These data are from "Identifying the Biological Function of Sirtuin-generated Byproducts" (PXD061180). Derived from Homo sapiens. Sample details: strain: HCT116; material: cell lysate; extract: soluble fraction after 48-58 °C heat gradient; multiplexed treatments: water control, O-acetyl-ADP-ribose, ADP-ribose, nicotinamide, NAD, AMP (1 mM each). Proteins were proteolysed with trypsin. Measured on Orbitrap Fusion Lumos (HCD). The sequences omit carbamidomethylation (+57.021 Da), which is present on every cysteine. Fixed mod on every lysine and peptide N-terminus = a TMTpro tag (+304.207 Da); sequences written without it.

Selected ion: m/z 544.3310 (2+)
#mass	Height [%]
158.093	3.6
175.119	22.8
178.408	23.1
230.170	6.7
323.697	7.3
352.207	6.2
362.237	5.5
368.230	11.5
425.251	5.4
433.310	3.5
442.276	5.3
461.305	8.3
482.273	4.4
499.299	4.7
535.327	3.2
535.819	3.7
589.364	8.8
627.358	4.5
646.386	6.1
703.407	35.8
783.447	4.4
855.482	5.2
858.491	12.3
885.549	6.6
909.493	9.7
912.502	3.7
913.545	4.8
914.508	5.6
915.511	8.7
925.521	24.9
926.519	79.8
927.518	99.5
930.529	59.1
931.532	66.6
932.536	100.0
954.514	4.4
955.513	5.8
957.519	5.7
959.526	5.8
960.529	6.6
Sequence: GVQGGPLR (0.99)
Calculated mass: 1086.6470 Da
Mass error: +0.4 ppm
Explained intensity: 21%
Bond coverage: 6 of 7
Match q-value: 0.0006
Protein match: Kunitz-type protease inhibitor 1 (SPINT1, O43278)
Position in protein: 302-309
Observed mass: 1086.647 Da
Annotated peaks: 158.093 y(1)-NH3 | 175.119 y(1) | 362.237 b(1) | 368.230 y(3)-NH3 | 425.251 y(4)-NH3 | 433.310 a(2) | 442.276 y(4) | 461.305 b(2) | 482.273 y(5)-NH3 | 499.299 y(5) | 535.327 p-H2O^2 | 535.819 p-NH3^2 | 589.364 b(3) | 627.358 y(6) | 646.386 b(4) | 703.407 b(5) | 885.549 a(7) | 913.545 b(7)